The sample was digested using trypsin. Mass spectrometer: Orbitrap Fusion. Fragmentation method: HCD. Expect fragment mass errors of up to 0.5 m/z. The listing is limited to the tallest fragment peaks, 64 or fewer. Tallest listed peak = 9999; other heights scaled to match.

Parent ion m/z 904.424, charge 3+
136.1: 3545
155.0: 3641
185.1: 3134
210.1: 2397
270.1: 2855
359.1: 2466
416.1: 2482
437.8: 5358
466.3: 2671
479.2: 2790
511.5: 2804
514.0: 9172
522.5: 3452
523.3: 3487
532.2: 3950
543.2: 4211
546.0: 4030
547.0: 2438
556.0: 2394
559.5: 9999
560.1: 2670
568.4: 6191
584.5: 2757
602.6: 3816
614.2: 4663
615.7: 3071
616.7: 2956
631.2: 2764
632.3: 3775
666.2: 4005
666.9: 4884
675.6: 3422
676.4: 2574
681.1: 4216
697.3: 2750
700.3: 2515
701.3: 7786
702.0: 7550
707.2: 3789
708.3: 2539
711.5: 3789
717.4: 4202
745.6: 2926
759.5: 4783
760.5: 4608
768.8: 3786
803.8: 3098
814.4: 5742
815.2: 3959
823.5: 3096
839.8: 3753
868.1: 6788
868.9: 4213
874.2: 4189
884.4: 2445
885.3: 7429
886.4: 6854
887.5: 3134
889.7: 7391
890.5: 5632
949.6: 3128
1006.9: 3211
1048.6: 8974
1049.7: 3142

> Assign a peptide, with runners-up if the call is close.
GHSHIVQDC(cam)TLTADGAYALSASWDK(+8)
ID confidence: 0.99

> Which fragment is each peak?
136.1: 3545 imm(Y)
155.0: 3641 y1
185.1: 3134 ?
210.1: 2397 b4 2+
270.1: 2855 y2
359.1: 2466 ?
416.1: 2482 ?
437.8: 5358 b8 2+
466.3: 2671 ?
479.2: 2790 ?
511.5: 2804 ?
514.0: 9172 ?
522.5: 3452 ?
523.3: 3487 ?
532.2: 3950 b5
543.2: 4211 y4
546.0: 4030 ?
547.0: 2438 ?
556.0: 2394 ?
559.5: 9999 ?
560.1: 2670 ?
568.4: 6191 b10 2+
584.5: 2757 ?
602.6: 3816 ?
614.2: 4663 y5
615.7: 3071 ?
616.7: 2956 ?
631.2: 2764 b6
632.3: 3775 ?
666.2: 4005 ?
666.9: 4884 ?
675.6: 3422 b12 2+
676.4: 2574 ?
681.1: 4216 ?
697.3: 2750 ?
700.3: 2515 b20 3+
701.3: 7786 y6
702.0: 7550 ?
707.2: 3789 ?
708.3: 2539 ?
711.5: 3789 ?
717.4: 4202 ?
745.6: 2926 ?
759.5: 4783 b7 or b14-H2O 2+
760.5: 4608 ?
768.8: 3786 b14 2+
803.8: 3098 ?
814.4: 5742 y7
815.2: 3959 ?
823.5: 3096 ?
839.8: 3753 y16 2+ or y23 3+
868.1: 6788 ?
868.9: 4213 ?
874.2: 4189 ?
884.4: 2445 ?
885.3: 7429 y8
886.4: 6854 ?
887.5: 3134 ?
889.7: 7391 ?
890.5: 5632 ?
949.6: 3128 b18 2+
1006.9: 3211 ?
1048.6: 8974 y9
1049.7: 3142 ?

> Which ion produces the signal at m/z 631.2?
The ion b6 accounts for m/z 631.2: the first 6 residues (GHSHIV), charge 1+.

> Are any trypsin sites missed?
None.

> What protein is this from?
Small ribosomal subunit protein RACK1 (ASC1, P38011), residues 63 to 87.

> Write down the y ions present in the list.
y1, y2, y4, y5, y6, y7, y8 and y9.